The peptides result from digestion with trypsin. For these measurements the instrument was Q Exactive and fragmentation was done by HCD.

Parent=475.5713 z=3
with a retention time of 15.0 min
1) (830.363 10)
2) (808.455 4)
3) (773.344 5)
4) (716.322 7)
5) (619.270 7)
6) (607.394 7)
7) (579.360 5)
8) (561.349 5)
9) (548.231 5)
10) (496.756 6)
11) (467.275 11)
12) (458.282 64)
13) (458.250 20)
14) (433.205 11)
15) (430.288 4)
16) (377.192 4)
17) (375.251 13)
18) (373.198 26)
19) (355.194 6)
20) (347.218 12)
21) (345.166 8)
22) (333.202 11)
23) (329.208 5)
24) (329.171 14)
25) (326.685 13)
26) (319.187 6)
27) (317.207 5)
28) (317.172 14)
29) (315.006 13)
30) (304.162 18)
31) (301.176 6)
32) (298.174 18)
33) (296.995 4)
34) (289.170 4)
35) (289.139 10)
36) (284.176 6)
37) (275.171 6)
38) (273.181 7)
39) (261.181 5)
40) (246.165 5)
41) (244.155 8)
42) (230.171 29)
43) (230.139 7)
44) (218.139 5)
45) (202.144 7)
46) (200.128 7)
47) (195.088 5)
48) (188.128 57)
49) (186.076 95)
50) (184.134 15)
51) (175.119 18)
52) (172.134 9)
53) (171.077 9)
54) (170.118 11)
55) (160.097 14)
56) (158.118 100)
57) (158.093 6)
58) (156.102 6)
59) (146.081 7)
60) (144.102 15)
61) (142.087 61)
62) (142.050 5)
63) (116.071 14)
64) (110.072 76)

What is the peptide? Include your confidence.
[TMT6plex]-K[Succinyl]HGGPADEER - 90%

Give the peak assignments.
y1 175.12
y2 304.16
y3 433.21
y4 548.23
y5 619.27
y6 716.32
y7 773.34
y8 830.36
b1 458.28
b2++ 298.17
b3++ 326.69
b4++ 355.19
b7++ 496.76
y1-NH3 158.09
b2-H2O++ 289.17
a1 430.29
imm. H 110.07
intact tag 230.17

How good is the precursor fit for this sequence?
The calculated m/z is 475.5704, so the error is +1.8 ppm.